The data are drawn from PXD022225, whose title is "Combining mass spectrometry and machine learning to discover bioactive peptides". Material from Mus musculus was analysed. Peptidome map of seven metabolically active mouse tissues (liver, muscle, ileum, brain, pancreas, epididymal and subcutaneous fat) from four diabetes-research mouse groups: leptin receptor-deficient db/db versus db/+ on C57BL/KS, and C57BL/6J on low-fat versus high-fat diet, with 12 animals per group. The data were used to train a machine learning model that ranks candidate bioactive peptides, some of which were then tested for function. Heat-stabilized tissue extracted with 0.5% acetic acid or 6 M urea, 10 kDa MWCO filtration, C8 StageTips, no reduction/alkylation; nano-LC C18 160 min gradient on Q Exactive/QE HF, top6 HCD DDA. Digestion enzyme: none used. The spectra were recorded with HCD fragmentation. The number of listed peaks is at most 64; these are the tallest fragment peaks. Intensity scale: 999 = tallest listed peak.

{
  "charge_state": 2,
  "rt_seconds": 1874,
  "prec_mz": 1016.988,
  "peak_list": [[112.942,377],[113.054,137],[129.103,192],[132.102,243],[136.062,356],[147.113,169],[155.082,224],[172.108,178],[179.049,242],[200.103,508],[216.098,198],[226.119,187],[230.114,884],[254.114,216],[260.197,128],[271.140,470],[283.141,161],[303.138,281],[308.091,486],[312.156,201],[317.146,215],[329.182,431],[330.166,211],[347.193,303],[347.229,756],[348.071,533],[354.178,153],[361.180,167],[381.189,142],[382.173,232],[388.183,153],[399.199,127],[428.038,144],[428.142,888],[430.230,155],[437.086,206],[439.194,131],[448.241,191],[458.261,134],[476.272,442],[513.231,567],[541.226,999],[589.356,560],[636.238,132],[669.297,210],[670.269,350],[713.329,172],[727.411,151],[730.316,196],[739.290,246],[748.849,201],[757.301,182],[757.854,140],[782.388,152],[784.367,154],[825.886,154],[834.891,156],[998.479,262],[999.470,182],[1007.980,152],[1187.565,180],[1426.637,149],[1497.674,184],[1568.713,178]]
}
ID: QAAQGQYVHTGSSGAAATQSL (prob. 0.90)
Calculated monoisotopic mass: 2031.9610 Da | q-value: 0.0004 | Source protein: Fructose-bisphosphate aldolase B (Aldob, Q91Y97) | Protein positions: 337-357 | Residues the ladder does not order: Q1-A2, G5-V8, H9-A16, Q19-S20
Fragment assignments: y1 = 132.102, a2 = 172.108, b2 = 200.103, internal SGA = 216.098, b3-NH3 = 254.114, b3 = 271.140, internal TQS = 317.146, y3-H2O = 329.182, y3-NH3 = 330.166, y3 = 347.193, b4-H2O = 381.189, b4-NH3 = 382.173, internal ATQS = 388.183, b4 = 399.199, y4-H2O = 430.230, b5-NH3 = 439.194, y4 = 448.241, b15-H2O(2+) = 713.329, b7-NH3 = 730.316, b16-H2O(2+) = 748.849, b16(2+) = 757.854, b17-H2O(2+) = 784.367, b18-H2O(2+) = 834.891, p-H2O(2+) = 1007.980, y13 = 1187.565, b15-NH3 = 1426.637, b16-NH3 = 1497.674, b17-NH3 = 1568.713